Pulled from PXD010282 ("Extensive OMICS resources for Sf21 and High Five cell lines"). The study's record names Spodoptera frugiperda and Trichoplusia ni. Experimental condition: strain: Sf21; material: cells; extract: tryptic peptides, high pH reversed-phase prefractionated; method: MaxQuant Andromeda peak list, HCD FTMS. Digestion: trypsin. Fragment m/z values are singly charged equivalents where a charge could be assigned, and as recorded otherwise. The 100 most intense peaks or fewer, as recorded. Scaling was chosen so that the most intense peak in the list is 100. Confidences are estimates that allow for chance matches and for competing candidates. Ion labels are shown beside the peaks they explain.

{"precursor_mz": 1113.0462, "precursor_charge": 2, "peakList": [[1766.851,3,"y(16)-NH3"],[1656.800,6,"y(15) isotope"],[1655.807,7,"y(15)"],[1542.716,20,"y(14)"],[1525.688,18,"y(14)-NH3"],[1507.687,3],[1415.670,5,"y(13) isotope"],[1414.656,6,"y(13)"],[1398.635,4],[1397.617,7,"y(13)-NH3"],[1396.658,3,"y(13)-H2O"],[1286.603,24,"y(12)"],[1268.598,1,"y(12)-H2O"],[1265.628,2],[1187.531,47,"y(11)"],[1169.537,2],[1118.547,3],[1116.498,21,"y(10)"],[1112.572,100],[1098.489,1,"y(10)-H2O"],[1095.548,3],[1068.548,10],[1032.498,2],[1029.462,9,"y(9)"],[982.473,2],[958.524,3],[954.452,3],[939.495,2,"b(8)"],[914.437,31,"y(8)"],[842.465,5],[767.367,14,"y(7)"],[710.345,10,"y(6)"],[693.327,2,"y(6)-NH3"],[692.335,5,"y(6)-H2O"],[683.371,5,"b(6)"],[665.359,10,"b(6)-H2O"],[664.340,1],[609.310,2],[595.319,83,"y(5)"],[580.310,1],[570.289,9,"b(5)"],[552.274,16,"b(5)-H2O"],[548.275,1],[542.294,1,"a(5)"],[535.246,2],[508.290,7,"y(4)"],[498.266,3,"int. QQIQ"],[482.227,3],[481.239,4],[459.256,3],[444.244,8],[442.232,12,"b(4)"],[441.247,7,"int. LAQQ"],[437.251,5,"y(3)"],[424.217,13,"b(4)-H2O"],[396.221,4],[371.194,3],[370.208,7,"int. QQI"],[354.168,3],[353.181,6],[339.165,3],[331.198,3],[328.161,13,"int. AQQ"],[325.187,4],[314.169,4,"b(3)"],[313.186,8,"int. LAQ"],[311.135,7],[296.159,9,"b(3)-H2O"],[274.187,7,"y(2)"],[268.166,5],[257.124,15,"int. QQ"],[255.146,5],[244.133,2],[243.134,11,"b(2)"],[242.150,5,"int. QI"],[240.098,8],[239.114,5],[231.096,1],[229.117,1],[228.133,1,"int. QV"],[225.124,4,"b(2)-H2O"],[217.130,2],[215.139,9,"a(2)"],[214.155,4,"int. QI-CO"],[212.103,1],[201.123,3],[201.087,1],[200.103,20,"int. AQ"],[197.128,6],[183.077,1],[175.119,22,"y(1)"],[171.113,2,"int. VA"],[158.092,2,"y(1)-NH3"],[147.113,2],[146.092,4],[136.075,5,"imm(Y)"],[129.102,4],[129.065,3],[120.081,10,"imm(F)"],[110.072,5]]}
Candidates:
#1 ELAQQIQQVASDFGN(+0.98)SAYVR [secure, 99%]
Modified residues: deamidation on N15; Explained intensity: 69%; Observed mass: 2224.078 Da; Order not fixed by the main ion series: E1-L2